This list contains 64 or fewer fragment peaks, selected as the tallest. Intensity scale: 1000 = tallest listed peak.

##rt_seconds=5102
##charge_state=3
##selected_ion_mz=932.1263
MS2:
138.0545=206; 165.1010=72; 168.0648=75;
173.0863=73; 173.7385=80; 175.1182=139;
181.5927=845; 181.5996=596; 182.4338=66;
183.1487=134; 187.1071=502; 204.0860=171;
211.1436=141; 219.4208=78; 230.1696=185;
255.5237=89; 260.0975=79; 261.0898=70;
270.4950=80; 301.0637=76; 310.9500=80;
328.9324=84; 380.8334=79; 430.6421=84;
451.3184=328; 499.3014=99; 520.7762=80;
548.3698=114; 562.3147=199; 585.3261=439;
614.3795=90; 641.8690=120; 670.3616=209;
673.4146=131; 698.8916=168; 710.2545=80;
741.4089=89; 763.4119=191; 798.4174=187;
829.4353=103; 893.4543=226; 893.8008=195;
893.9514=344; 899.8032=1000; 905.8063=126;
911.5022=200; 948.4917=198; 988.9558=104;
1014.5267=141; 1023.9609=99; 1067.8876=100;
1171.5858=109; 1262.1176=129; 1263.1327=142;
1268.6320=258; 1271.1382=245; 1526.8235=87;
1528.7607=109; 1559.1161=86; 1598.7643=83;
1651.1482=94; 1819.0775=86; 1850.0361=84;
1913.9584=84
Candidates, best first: {"(tmtpro)-K(tmtpro)MEGDLNEMEIQLS(ph)QANR": 0.99}
Formula: C101[13C]14H195N28[15N]4O41PS2 | Backbone bonds with an ion: 7 of 17 | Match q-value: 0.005 | Residues the ladder does not order: K1-E3, G4-D5, M9-E10, I11-N17
Fragment matches: 175.1182 y1 | 499.3014 b3 2+ | 585.3261 b5 2+ | 641.8690 b6 2+ | 698.8916 b7 2+ | 763.4119 b8 2+ | 893.4543 b10 2+ | 670.3616 y6-H3PO4 | 798.4174 y7-H3PO4 | 911.5022 y8-H3PO4 | 520.7762 y9-H3PO4 2+ | 1171.5858 y10-H3PO4 | 893.9514 b10 2+ isotope

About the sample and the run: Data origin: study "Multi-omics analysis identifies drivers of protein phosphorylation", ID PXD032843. The sample derives from Mus musculus. Conditions of this sample: strain: Collaborative Cross strains (mixed in multiplex); material: heart; treatment: fasted 6 hours; extract: Fe-NTA phosphopeptide enrichment; multiplexed samples: male and female mice of 58 Collaborative Cross strains plus pooled reference. Proteolysis was carried out with trypsin. The fragmentation method was HCD.